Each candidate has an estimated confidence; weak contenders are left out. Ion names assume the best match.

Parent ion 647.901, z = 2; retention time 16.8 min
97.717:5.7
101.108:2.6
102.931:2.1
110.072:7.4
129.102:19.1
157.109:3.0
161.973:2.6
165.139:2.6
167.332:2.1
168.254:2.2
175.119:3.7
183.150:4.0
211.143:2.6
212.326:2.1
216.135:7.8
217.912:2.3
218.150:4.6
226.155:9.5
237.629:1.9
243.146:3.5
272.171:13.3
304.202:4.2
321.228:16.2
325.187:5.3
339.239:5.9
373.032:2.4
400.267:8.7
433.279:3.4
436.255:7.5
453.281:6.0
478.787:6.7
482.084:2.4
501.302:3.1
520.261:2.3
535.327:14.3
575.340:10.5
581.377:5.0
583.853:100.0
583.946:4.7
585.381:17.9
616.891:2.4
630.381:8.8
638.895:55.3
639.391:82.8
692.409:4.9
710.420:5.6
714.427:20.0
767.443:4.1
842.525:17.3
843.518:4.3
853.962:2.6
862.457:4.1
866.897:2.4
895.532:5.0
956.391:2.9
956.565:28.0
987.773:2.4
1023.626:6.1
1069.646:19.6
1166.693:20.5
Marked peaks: 175.119: y1, 272.171: y2, 400.267: y3, 585.381: y5, 714.427: y6, 842.525: y7, 956.565: y8, 478.787: y8^2, 1069.646: y9, 535.327: y9^2, 1166.693: y10, 583.853: y10^2, 226.155: b2, 339.239: b3, 453.281: b4, 581.377: b5, 710.420: b6, 767.443: b7, 895.532: b8, 1023.626: b9, 157.109: y1-18, 575.340: y10-17^2, 321.228: b3-18, 436.255: b4-17, 692.409: b6-18, 101.108: a1, 638.895: precursor-18^2, 639.391: precursor-17^2, 183.150: int. PL-28, 211.143: int. PL, 243.146: int. NK, 325.187: int. PLN
Match: KPLNKEGKKPR, confident
PTMs: none
Explained intensity: 82%
Bonds covered: 10 of 10
Protein: Small ribosomal subunit protein eS6 (RPS6, P62753)
Location: 160-170
Residues the ladder does not order: none

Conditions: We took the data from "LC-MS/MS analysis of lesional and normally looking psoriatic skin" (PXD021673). Species of origin: Homo sapiens. Sample conditions: material: healthy skin; clinical group: healthy volunteer. The protein sample was treated with trypsin for digestion. Fragmentation: HCD; instrument: Q Exactive.